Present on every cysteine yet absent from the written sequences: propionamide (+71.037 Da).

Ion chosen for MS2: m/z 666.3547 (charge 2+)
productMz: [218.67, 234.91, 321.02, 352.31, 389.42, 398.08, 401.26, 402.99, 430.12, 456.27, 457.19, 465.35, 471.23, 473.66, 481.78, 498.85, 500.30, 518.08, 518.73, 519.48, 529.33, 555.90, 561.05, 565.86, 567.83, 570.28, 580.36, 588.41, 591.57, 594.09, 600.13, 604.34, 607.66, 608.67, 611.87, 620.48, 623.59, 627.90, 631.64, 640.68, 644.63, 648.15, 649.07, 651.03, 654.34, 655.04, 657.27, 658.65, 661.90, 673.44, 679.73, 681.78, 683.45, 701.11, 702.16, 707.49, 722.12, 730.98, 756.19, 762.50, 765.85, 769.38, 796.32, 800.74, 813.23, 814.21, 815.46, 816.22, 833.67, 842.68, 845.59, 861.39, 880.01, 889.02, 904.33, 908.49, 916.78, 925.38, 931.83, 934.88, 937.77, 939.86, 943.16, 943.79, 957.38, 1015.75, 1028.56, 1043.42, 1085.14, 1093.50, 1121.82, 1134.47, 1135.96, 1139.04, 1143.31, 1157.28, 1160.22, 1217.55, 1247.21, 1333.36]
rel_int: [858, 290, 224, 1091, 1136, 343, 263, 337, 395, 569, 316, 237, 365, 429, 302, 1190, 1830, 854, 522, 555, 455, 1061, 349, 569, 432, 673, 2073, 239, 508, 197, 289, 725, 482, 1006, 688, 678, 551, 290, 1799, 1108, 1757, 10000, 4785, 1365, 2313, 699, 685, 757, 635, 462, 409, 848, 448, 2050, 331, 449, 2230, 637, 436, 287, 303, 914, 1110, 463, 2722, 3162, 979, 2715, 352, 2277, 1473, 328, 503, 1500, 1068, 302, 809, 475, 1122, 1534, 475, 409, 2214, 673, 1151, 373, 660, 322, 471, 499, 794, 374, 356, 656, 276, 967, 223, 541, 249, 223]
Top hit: GVEAAAAMLETIR (confidence 99%)
PTMs: none | Precursor error: +2.5 ppm | Intensity explained: 19% | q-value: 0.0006 | Species: Desulfovibrio falkowii | Neutral mass: 1330.695 Da | Order not shown by the fragments: G1-A5, T11-I12
Fragment ions: {"498.85": "b_6", "518.08": "y_4", "570.28": "b_7", "701.11": "b_8", "702.16": "b_8+i", "796.32": "b_9-H2O", "814.21": "b_9", "816.22": "y_7-NH3", "904.33": "y_8", "925.38": "b_10-H2O", "943.16": "b_10", "957.38": "y_9-H2O", "1157.28": "b_12"}

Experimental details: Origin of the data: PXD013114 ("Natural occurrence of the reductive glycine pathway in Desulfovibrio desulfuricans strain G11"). The specimen is from Desulfovibrio falkowii. For digestion, trypsin was used. Fragment spectra were generated by CID and measured on LTQ Orbitrap. The fragment scans are low resolution (about ±0.5 m/z).